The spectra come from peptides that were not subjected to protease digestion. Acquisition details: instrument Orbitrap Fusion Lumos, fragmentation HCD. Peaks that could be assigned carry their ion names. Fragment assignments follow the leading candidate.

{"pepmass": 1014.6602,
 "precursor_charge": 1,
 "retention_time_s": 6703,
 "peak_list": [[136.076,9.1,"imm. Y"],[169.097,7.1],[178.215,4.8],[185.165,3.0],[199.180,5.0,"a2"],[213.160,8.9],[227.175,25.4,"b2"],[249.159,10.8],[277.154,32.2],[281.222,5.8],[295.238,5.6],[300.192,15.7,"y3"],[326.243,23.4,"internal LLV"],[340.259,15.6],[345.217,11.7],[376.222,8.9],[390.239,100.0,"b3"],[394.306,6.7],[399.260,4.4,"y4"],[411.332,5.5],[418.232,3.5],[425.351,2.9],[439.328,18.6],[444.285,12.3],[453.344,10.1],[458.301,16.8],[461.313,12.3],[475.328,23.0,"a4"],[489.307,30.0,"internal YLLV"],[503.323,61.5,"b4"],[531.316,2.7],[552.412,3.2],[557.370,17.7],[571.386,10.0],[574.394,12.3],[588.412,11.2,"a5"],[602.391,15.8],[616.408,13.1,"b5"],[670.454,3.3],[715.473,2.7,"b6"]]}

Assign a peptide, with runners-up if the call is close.
* LLYLLVPAL, probability 99%

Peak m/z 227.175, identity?
That peak, m/z 227.175, is b2: the first 2 residues (LL), charge 1+.

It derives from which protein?
Complement C1r subcomponent (C1R, P00736), residues 3 to 11.